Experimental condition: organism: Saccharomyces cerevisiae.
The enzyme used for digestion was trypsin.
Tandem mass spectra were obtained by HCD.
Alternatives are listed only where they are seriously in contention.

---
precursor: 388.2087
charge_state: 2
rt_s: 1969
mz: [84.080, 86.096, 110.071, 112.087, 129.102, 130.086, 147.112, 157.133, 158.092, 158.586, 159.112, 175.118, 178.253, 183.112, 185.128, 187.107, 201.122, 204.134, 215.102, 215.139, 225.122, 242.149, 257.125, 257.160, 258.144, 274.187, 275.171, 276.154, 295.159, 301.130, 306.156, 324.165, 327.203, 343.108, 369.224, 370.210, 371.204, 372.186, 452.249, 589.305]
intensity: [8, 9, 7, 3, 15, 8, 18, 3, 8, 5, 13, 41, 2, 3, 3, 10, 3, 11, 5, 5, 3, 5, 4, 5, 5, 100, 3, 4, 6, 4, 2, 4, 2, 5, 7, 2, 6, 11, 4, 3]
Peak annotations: 147.112 = y1; 452.249 = y4; 589.305 = y5; 295.159 = y5 2+; 187.107 = b2; 324.165 = b3; 129.102 = y1-H2O; 130.086 = y1-NH3; 201.122 = y2-NH3; 306.156 = b3-H2O; 159.112 = a2; 84.080 = imm K-NH3; 110.071 = imm H
Best candidate: SVHYAAK, likely